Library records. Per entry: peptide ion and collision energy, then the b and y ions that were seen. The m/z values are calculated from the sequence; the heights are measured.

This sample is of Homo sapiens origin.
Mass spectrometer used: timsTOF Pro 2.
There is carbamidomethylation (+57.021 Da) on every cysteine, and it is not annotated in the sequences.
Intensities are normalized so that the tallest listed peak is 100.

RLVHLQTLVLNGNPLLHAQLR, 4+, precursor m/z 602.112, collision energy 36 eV
- 737.442|100 (y6)
- 624.358|63 (y5)
- 424.759|52 (b7^2+)
- 487.299|42 (y4)
- 644.398|37 (b11^2+)
- 312.682|37 (y5^2+)
- 253.664|34 (b4^2+)
- 369.224|32 (y6^2+)
- 672.909|31 (b12^2+)
- 374.235|30 (b6^2+)
- 530.835|30 (b9^2+)
- 616.847|29 (y11^2+)
- 270.192|27 (b2)
- 474.293|26 (y8^2+)
- 673.389|24 (y12^2+)
- 619.404|24 (b5)
- 961.594|24 (b8)
- 947.578|23 (y8)
- 850.526|23 (y7)
- 369.261|22 (b3)
- 425.767|22 (y7^2+)
- 506.320|21 (b4)
- 729.931|21 (b13^2+)
- 481.301|21 (b8^2+)
- 722.923|20 (y13^2+)
- 288.203|20 (y2)
- 747.462|20 (b6)
- 779.465|18 (y14^2+)
- 310.206|17 (b5^2+)
- 587.377|16 (b10^2+)
- 1232.686|15 (y11)
- 1118.643|15 (y10)
- 416.262|14 (y3)
- 848.510|14 (b7)
- 1061.621|13 (y9)
- 1060.663|10 (b9)
- 829.989|10 (y15^2+)
- 778.457|6 (b14^2+)
- 1344.811|5 (b12)
- 1059.618|4 (b19^2+)
- 950.560|2 (y17^2+)
- 1345.770|2 (y12)

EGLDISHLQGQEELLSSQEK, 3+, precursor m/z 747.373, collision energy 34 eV
- 578.278|100 (y5)
- 691.362|93 (y6)
- 1047.503|85 (b19^2+)
- 718.836|83 (b13^2+)
- 402.727|75 (y7^2+)
- 804.446|74 (y7)
- 589.794|72 (b11^2+)
- 831.920|70 (b15^2+)
- 531.769|68 (y9^2+)
- 654.315|67 (b12^2+)
- 993.500|65 (b9)
- 415.182|60 (b4)
- 595.799|58 (y10^2+)
- 913.468|57 (y16^2+)
- 970.982|54 (y17^2+)
- 525.764|52 (b10^2+)
- 813.410|52 (y14^2+)
- 933.489|51 (y8)
- 276.155|50 (y2)
- 875.436|50 (b16^2+)
- 865.441|49 (b8)
- 300.155|46 (b3)
- 856.926|44 (y15^2+)
- 1062.531|43 (y9)
- 624.309|43 (y11^2+)
- 1178.580|38 (b11)
- 491.246|37 (y4)
- 775.378|37 (b14^2+)
- 615.298|34 (b6)
- 1056.034|30 (y19^2+)
- 467.248|29 (y8^2+)
- 528.266|29 (b5)
- 1247.611|14 (y11)

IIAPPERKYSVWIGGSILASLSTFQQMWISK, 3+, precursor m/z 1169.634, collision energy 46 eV
- 920.466|100 (y7)
- 934.525|68 (b17^2+)
- 805.956|67 (b14^2+)
- 1126.644|64 (b21^2+)
- 777.446|57 (b13^2+)
- 834.467|55 (b15^2+)
- 877.983|55 (b16^2+)
- 1070.102|55 (b20^2+)
- 1026.586|53 (b19^2+)
- 1422.276|52 (b26^2+)
- 1255.614|51 (y10)
- 1220.684|49 (b23^2+)
- 347.229|43 (y3)
- 1358.247|42 (b25^2+)
- 1487.797|42 (b27^2+)
- 792.407|36 (y6)
- 977.509|34 (y18^2+)
- 533.308|33 (y4)
- 1168.582|29 (y9)
- 1170.160|24 (b22^2+)
- 1067.534|22 (y8)
- 920.487|21 (y16^2+)
- 1176.625|20 (y21^2+)
- 991.067|13 (b18^2+)
- 1526.767|6 (y13)
- 664.349|6 (y5)
- 1455.730|6 (y12)

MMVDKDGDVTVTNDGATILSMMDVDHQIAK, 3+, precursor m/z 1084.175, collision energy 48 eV
- 596.273|100 (b11^2+)
- 1221.039|92 (b23^2+)
- 979.969|82 (y18^2+)
- 477.184|80 (b4)
- 1237.599|78 (y23^2+)
- 761.332|77 (b14^2+)
- 810.447|67 (y7)
- 875.885|67 (b17^2+)
- 892.354|67 (b8)
- 1387.671|67 (y12)
- 637.797|66 (y11^2+)
- 1445.184|64 (y27^2+)
- 865.434|63 (y16^2+)
- 1180.085|63 (y22^2+)
- 1500.755|63 (y13)
- 596.352|62 (y5)
- 546.739|61 (b10^2+)
- 750.881|60 (y13^2+)
- 801.405|60 (y14^2+)
- 694.339|59 (y12^2+)
- 836.923|57 (y15^2+)
- 1030.493|53 (y19^2+)
- 331.234|52 (y3)
- 777.327|52 (b7)
- 605.279|50 (b5)
- 1056.514|49 (y9)
- 925.474|46 (y8)
- 1187.555|45 (y10)
- 459.293|41 (y4)
- 991.422|39 (b9)
- 711.378|37 (y6)
- 1292.586|37 (b12)
- 1092.470|33 (b10)
- 1274.587|32 (y11)
- 1191.538|21 (b11)
- 825.361|19 (b16^2+)
- 1387.670|19 (y26^2+)
- 720.305|15 (b6)
- 1163.525|7 (b22^2+)
- 1601.803|7 (y14)

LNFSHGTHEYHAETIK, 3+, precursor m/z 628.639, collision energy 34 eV
- 828.892|100 (y14^2+)
- 711.842|71 (y12^2+)
- 885.913|63 (y15^2+)
- 861.446|59 (y7)
- 561.324|47 (y5)
- 643.312|46 (y11^2+)
- 698.383|36 (y6)
- 447.714|36 (b8^2+)
- 755.358|33 (y13^2+)
- 349.695|25 (y6^2+)
- 762.337|25 (b13^2+)
- 512.236|25 (b9^2+)
- 431.227|24 (y7^2+)
- 599.294|19 (b5)
- 495.748|18 (y8^2+)
- 593.767|17 (b10^2+)
- 990.489|17 (y8)
- 462.235|16 (b4)
- 260.197|14 (y2)
- 894.422|14 (b8)
- 614.801|14 (y10^2+)
- 564.278|12 (y9^2+)
- 1127.548|12 (y9)
- 697.815|12 (b12^2+)
- 490.287|11 (y4)
- 869.403|10 (b15^2+)
- 656.315|9 (b6)
- 1509.708|9 (y13)
- 812.861|8 (b14^2+)
- 1023.464|8 (b9)
- 1228.596|8 (y10)
- 662.297|8 (b11^2+)
- 361.245|7 (y3)
- 375.203|7 (b3)
- 757.363|6 (b7)
- 1422.676|6 (y12)
- 228.134|6 (b2)
- 1186.528|4 (b10)
- 1285.617|3 (y11)

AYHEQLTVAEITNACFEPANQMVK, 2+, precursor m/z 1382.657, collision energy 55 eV
- 1255.632|100 (b11)
- 629.268|78 (b5)
- 501.209|75 (b4)
- 742.352|72 (b6)
- 1408.635|50 (y12)
- 1013.505|48 (b9)
- 942.468|45 (b8)
- 916.456|33 (y8)
- 843.400|27 (b7)
- 787.413|16 (y7)

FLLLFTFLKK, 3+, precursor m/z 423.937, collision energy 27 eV
- 561.868|100 (y9^2+)
- 535.360|86 (y4)
- 636.408|86 (y5)
- 261.160|74 (b2)
- 783.476|62 (y6)
- 374.244|55 (b3)
- 896.560|33 (y7)

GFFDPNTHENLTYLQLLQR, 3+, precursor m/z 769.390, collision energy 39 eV
- 770.488|100 (y6)
- 1051.537|71 (y17^2+)
- 978.003|71 (y16^2+)
- 920.489|67 (y15^2+)
- 657.404|50 (y5)
- 933.552|49 (y7)
- 416.262|47 (y3)
- 529.346|37 (y4)
- 517.803|34 (y8^2+)
- 1034.599|34 (y8)
- 678.288|30 (b6)
- 636.786|27 (b11^2+)
- 385.748|27 (y6^2+)
- 687.310|25 (b12^2+)
- 814.941|24 (y13^2+)
- 580.244|23 (b10^2+)
- 779.336|23 (b7)
- 1261.726|22 (y10)
- 467.193|22 (b4)
- 768.841|21 (b13^2+)
- 1159.480|19 (b10)
- 1045.437|19 (b9)
- 1147.683|19 (y9)
- 303.178|14 (y2)
- 1373.612|13 (b12)
- 825.383|13 (b14^2+)
- 1272.564|13 (b11)
- 1536.675|13 (b13)
- 1390.769|13 (y11)
- 764.418|11 (y12^2+)
- 889.413|10 (b15^2+)
- 352.166|7 (b3)
- 467.279|5 (y7^2+)